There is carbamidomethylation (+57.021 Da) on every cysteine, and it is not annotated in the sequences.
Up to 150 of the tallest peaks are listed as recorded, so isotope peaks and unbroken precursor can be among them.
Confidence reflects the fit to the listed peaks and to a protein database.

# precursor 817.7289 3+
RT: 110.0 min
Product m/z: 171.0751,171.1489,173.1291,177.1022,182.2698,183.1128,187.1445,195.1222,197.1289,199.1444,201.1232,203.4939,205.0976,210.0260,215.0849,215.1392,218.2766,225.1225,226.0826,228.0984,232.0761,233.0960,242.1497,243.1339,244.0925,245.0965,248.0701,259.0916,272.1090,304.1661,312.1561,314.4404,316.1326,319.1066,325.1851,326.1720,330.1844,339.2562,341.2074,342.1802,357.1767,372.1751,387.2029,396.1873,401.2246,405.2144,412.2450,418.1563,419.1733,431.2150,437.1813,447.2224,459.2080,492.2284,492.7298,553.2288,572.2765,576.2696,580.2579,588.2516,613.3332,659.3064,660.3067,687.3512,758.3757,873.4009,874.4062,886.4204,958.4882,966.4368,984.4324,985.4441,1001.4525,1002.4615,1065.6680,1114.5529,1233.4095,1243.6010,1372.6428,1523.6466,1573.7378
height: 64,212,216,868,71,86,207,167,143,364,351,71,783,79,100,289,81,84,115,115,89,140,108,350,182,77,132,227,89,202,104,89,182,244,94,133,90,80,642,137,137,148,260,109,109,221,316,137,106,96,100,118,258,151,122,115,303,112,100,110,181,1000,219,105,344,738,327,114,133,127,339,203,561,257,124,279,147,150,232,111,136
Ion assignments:
341.2074,y2 +WK[Label:13C(6)15N(2)]
412.2450,y3 +A
572.2765,y4 +C
659.3064,y5 +S
758.3757,y6 +V
873.4009,y7 +D
1114.5529,y9 +IQ
1243.6010,y10 +E
1372.6428,y11 +E
205.0976,b2 +GF
304.1661,b3 +V
405.2144,b4 +T
984.4324,y8-NH3
492.2284,y8-H2O 2+
387.2029,b4-H2O
177.1022,a2
173.1291,int VT-CO
183.1128,int VT-H2O
187.1445,int TL-CO
197.1289,int TL-H2O
201.1232,int VT
215.0849,int TM-H2O
215.1392,int TL
225.1225,int LE-H2O
232.0761,int CA
233.0960,int TM
242.1497,int IQ
243.1339,int LE
244.0925,int QD
248.0701,int SC
259.0916,int EE
319.1066,int SCA
357.1767,int IQD
372.1751,int LEE
418.1563,int CAW
431.2150,int TLES
459.2080,int ESLE
492.7298,y8-H2O 2+ 13C
660.3067,y5 13C
874.4062,y7 13C
985.4441,y8-NH3 13C
Leading candidate: GFVTMTLESLEEIQDVSCAWK[Label:13C(6)15N(2)]
Confidence in the match: near certain, 99%
Elemental formula: C101[13C]6H167N23[15N]2O36S2; Explained intensity: 68%; Bonds covered: 12 of 20; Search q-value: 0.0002; Organism: Homo sapiens; Order not shown by the fragments: G1-F2, M5-L10, I13-Q14, W20-K21

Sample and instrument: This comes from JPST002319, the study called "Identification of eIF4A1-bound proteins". Taxonomy: Homo sapiens. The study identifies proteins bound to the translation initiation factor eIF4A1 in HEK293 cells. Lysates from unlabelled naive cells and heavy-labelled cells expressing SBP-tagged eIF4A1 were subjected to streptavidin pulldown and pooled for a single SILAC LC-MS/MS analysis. Experimental condition: strain: HEK293; material: cells; extract: streptavidin pulldown; silac mix: light naive cells vs heavy SBP-tagged eIF4A1-expressing cells. enzyme=trypsin. The mass spectrometer used for acquisition was Q Exactive.